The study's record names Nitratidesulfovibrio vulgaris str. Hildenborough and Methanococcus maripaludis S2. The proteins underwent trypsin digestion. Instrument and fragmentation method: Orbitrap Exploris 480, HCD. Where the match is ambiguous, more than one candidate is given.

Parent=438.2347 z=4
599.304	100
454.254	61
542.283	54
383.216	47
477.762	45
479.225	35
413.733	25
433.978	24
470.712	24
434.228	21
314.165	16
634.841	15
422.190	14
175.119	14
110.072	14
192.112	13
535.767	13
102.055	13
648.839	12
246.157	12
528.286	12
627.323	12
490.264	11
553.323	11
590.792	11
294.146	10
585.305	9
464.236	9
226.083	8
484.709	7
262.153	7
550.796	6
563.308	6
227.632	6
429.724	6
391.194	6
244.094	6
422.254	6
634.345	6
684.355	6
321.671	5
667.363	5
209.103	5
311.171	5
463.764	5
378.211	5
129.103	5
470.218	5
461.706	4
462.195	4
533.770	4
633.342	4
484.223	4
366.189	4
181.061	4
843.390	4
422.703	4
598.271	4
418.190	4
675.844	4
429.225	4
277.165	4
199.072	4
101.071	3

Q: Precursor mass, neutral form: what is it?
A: 1748.910 Da. Working: subtract the proton mass 1.00728 from the m/z, then multiply by 4.

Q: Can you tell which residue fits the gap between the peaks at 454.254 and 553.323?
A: For a gap of 99.069, the match is valine (V), with residue mass 99.068.

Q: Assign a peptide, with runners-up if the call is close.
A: ARREELAQENVAHAR 99%

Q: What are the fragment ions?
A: 101.07 imm Q; 102.06 imm E; 110.07 imm H; 175.12 y1; 192.11 y3(2+); 209.10 internal AH; 226.08 internal EN-H2O; 227.63 y4(2+); 244.09 internal EN; 246.16 y2; 277.17 y5(2+); 321.67 b5(2+); 366.19 y3-NH3; 378.21 b6(2+); 383.22 y3; 413.73 b7(2+); 433.98 prec-NH3(4+); 434.23 prec-NH3(4+) isotope; 454.25 y4; 477.76 b8(2+); 533.77 b9-NH3(2+); 542.28 b9(2+); 553.32 y5; 590.79 b10-NH3(2+); 599.30 b10(2+); 648.84 b11(2+); 667.36 y6; 675.84 b12-NH3(2+); 684.36 b12(2+)

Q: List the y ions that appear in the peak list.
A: y1, y2, y3, y4, y5 and y6.